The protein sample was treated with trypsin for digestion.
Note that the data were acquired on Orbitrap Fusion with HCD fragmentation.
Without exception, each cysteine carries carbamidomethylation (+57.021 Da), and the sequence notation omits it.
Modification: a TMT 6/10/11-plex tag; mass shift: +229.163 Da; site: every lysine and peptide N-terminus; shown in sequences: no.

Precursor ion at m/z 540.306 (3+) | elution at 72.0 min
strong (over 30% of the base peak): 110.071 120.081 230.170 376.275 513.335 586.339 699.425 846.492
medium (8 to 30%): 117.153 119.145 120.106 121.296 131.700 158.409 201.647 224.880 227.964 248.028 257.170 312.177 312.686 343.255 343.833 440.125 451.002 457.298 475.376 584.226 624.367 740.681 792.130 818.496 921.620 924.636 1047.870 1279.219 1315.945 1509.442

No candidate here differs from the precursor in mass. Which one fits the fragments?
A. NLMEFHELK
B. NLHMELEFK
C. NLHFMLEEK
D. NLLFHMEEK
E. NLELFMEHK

E - NLELFMEHK. Counting the matched b and y ions gives 2 for A, 2 for B, 2 for C, 2 for D and 7 for E.

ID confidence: high
What each peak is:
110.071 → H immonium
120.081 → F immonium
230.170 → intact tag
257.170 → y2++
312.686 → y3-H2O++
376.275 → y1+
457.298 → b2+
513.335 → y2+
586.339 → b3+
624.367 → y3-H2O+
699.425 → b4+
818.496 → a5+
846.492 → b5+